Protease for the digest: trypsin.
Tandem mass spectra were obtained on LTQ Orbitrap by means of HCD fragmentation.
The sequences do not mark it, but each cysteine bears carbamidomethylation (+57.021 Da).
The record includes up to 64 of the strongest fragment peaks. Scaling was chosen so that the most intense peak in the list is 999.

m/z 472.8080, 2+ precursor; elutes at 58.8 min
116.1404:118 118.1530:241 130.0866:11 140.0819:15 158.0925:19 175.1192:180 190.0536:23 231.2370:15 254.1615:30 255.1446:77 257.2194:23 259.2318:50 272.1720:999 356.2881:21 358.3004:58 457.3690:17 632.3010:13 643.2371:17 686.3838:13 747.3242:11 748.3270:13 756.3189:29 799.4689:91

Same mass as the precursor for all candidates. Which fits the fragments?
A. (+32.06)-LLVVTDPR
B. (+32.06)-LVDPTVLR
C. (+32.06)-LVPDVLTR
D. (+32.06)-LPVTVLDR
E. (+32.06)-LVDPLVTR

A fits best. Per candidate, the matched b and y ions number 7 for A, 2 for B, 2 for C, 2 for D and 2 for E.

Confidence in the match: 0.90
Assignments:
- a1, 118.1530
- y1-NH3, 158.0925
- y1, 175.1192
- a2, 231.2370
- y2-H2O, 254.1615
- y2-NH3, 255.1446
- b2, 259.2318
- y2, 272.1720
- b3, 358.3004
- b4, 457.3690
- y6, 686.3838
- y7, 799.4689